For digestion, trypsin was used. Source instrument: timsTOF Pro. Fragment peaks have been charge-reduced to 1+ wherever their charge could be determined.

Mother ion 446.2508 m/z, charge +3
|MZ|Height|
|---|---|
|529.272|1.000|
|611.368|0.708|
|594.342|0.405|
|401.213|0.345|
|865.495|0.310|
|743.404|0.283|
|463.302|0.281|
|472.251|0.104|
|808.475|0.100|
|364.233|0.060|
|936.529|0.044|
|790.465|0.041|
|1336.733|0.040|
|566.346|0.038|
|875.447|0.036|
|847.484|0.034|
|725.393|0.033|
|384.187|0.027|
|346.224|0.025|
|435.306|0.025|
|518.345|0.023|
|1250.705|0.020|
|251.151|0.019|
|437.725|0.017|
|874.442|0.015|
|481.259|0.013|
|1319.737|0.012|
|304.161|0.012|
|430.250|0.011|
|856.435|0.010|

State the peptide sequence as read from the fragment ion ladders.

Precursor m/z 446.2508, charge 3+, neutral mass 1335.731 Da.

The y-ion series, read from the C-terminus, with a start of 19.018 (water plus a proton):
y2 304.161: +285.143 = a gap that may be E + R, or V + W (this step gives no order)
y3 401.213: +97.052 = P
y4 472.251: +71.038 = A
y5 529.272: +57.021 = G
y? 743.404: +214.132 = a gap that may be L/I + T (this step gives no order)
y? 874.442: +131.038 = M
Delta mass, final y ion to intact peptide (MH+): 462.30 = a gap that this step does not resolve

b ladder, starting at 1.007 for a proton, read from the N-terminus:
b2 251.151: +250.144 = a gap that may be H + L/I (this step gives no order)
b3 364.233: +113.082 = L/I
b4 463.302: +99.069 = V
b5 594.342: +131.040 = M
b? 808.475: +214.133 = a gap that may be L/I + T (this step gives no order)
b? 865.495: +57.020 = G
b? 936.529: +71.034 = A
Step from the last b ion to MH+ less water: 382.20 = a gap that this step does not resolve

These steps get as far as [gap 250.144]LVM[gap 214.133]GAP[gap 285.143], leaving the gaps open. L is written for L/I.

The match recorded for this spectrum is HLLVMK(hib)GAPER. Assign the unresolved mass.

HL weighs 250.143, for the gap of 250.144.
K(hib) weighs 214.132, for the gap of 214.133.
ER weighs 285.144, for the gap of 285.143.
Peptide mass: 1335.733 Da (calculated).

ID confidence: 90%
Fragment annotation:
  251.151 b2+
  304.161 y2+
  346.224 b3-H2O+
  364.233 b3+
  384.187 y3-NH3+
  401.213 y3+
  435.306 a4+
  437.725 y7++
  463.302 b4+
  472.251 y4+
  529.272 y5+
  566.346 a5+
  594.342 b5+
  725.393 y6-H2O+
  743.404 y6+
  790.465 b6-H2O+
  808.475 b6+
  847.484 b7-H2O+
  856.435 y7-H2O+
  865.495 b7+
  874.442 y7+
  936.529 b8+
  1336.733 precursor+